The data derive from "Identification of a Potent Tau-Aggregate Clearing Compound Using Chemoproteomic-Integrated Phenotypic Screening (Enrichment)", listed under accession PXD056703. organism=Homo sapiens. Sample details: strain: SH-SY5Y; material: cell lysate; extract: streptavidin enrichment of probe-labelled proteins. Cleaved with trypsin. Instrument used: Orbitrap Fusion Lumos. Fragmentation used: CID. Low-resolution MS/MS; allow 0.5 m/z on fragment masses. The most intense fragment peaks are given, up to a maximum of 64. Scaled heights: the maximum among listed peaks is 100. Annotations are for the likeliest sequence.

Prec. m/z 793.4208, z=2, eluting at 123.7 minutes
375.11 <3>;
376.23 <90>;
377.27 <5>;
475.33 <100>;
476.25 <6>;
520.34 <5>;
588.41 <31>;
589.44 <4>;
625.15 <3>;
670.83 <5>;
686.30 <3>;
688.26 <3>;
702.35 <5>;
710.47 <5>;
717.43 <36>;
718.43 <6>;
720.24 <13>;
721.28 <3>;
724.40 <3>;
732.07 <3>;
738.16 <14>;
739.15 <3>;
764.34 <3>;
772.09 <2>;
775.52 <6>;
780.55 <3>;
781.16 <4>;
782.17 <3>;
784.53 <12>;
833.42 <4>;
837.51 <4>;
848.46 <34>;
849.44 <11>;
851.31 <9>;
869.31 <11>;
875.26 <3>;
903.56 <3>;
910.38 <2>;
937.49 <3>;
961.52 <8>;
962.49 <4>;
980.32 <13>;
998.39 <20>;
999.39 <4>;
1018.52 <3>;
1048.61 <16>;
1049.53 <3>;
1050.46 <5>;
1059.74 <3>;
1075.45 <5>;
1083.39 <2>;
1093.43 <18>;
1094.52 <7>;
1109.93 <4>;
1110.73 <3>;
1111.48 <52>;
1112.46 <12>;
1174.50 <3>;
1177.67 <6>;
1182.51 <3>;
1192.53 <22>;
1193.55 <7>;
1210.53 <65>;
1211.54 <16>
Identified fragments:
475.33: y2
376.23: y1
1210.53: b11
1111.48: b10
717.43: y4
848.46: y5
588.41: y3
1192.53: b11-H2O
998.39: b9
1093.43: b10-H2O
1211.54: b11 13C
1048.61: y7
738.16: b7
720.24: b7-H2O
980.32: b9-H2O
1112.46: b10 13C
784.53: parent-H2O^2
869.31: b8
849.44: y5 13C
851.31: b8-H2O
961.52: y6
1193.55: b11-H2O 13C
1094.52: b10-H2O 13C
718.43: y4 13C
476.25: y2 13C
1177.67: y8
377.27: y1 13C
670.83: y9^2
999.39: b9 13C
962.49: y6 13C
1182.51: a11
625.15: b6
739.15: b7 13C
1049.53: y7 13C
721.28: b7-H2O 13C
Sequence: SSAYESLMEIVK(tmt) (99%)
Cleavages seen: 9 of 11 | Protein match: Importin subunit beta-1 (KPNB1, Q14974) | Location: 526-537 | Species: Homo sapiens | Measured neutral mass: 1584.827 Da | Residues whose order the peaks leave open: S1-A3